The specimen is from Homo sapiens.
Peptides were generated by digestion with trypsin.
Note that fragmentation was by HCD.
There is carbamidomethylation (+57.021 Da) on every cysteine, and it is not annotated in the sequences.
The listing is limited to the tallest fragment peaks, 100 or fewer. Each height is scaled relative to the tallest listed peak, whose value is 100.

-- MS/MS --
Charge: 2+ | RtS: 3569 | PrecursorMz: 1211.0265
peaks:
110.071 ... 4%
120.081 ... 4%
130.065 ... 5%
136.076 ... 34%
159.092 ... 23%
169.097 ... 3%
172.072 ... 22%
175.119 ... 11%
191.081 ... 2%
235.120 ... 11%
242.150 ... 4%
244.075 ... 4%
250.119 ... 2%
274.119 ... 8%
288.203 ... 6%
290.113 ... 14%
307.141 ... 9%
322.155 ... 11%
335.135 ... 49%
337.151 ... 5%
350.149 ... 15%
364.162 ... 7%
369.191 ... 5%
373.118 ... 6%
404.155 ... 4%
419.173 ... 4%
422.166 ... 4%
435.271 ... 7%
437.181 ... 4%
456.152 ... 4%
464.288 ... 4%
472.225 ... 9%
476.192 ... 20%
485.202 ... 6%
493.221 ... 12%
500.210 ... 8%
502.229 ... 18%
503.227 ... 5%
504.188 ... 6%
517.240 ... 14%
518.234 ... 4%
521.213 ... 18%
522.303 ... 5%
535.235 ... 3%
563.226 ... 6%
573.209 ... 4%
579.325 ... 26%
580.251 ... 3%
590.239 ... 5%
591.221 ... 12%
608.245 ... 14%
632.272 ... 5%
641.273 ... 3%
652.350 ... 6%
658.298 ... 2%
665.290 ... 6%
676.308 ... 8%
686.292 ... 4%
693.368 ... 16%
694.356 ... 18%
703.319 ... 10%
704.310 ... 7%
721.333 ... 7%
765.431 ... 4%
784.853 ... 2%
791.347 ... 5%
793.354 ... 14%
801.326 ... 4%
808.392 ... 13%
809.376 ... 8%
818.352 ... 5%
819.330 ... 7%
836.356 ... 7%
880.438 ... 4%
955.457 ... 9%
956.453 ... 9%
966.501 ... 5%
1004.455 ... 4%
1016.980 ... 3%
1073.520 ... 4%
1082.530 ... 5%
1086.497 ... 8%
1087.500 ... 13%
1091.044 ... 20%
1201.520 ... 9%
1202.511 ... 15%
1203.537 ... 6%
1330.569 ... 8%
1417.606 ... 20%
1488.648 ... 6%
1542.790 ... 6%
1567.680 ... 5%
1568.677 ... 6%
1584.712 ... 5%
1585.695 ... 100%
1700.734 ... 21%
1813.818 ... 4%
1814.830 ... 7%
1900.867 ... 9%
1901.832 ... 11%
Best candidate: GNYWSLDPASQDMFDN(deam)GSFLR 95%
Precursor mass error: +0.2 ppm
Intensity explained: 66%
Precursor neutral mass: 2420.038 Da
Order not shown by the fragments: G1-N2
Labelled peaks: 120.081 F immonium, 136.076 Y immonium, 159.092 W immonium, 169.097 int PA, 172.072 b2, 175.119 y1, 274.119 int WS, 288.203 y2, 307.141 a3, 322.155 int YW-CO, 335.135 b3, 350.149 int YW, 419.173 int YWS-H2O, 435.271 y3, 437.181 int YWS, 493.221 a4, 502.229 int WSLD, 504.188 b4-NH3, 521.213 b4, 522.303 y4, 579.325 y5, 580.251 a5, 590.239 b5-H2O, 591.221 b5-NH3, 608.245 b5, 694.356 y6, 703.319 b6-H2O, 704.310 b6-NH3, 721.333 b6, 793.354 y14^2+, 809.376 y7, 818.352 b7-H2O, 819.330 b7-NH3, 836.356 b7, 956.453 y8, 1004.455 b9, 1087.500 y9, 1201.520 b11-H2O, 1202.511 y10, 1330.569 y11, 1417.606 y12, 1488.648 y13, 1567.680 y14-H2O, 1568.677 y14-NH3, 1585.695 y14, 1700.734 y15, 1813.818 y16, 1814.830 y16 isotope, 1900.867 y17